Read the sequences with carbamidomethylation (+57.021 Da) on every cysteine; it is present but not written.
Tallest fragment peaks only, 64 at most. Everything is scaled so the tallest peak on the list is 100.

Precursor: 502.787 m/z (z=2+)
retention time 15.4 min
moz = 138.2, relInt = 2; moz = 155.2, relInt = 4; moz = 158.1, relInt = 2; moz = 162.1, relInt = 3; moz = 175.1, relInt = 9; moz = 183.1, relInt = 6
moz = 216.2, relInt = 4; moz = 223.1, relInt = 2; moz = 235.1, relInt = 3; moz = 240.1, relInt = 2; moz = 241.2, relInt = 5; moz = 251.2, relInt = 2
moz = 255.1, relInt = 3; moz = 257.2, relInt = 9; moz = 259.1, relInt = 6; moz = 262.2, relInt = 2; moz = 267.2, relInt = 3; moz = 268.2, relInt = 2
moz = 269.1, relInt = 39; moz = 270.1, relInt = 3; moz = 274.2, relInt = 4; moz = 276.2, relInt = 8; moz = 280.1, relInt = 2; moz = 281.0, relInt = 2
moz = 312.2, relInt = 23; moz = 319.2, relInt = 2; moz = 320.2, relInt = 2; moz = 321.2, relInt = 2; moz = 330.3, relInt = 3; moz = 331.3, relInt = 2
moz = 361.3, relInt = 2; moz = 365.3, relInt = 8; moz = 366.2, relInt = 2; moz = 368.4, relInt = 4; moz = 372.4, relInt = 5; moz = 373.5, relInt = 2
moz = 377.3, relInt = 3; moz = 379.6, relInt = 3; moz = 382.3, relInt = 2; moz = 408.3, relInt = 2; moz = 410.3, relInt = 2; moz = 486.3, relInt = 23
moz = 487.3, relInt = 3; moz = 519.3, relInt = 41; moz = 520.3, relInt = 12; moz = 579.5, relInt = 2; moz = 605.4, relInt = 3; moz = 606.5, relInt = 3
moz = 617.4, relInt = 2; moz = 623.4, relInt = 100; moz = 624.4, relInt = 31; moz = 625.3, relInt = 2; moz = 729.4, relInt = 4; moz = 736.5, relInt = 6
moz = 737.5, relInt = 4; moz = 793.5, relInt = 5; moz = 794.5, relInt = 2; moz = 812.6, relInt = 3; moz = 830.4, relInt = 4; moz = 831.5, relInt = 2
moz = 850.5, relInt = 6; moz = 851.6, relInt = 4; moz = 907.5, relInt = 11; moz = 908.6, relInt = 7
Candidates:
1. PGGGIHPITR (confidence 98%)
Chemical formula: C44H73N15O12
Cleavages seen: 8 of 9
Precursor neutral mass: 1003.559 Da
Residues the ladder does not order: P7-I8
Fragment assignments: 155.2 b2 | 158.1 y1-NH3 | 175.1 y1 | 241.2 a4 | 251.2 b4-H2O | 259.1 y2-NH3 | 269.1 b4 | 276.2 y2 | 312.2 y5 2+ | 382.3 b5 | 486.3 y4 | 487.3 y4 isotope | 519.3 b6 | 520.3 b6 isotope | 605.4 y5-H2O | 623.4 y5 | 624.4 y5 isotope | 729.4 b8 | 736.5 y6 | 793.5 y7 | 794.5 y7 isotope | 812.6 b9-H2O | 830.4 b9 | 831.5 b9 isotope | 850.5 y8 | 851.6 y8 isotope | 907.5 y9 | 908.6 y9 isotope

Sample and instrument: Sample: Arabidopsis thaliana. Protease: trypsin. Instrument: Q Exactive Plus, CID. Fragment tolerance: 0.5 m/z.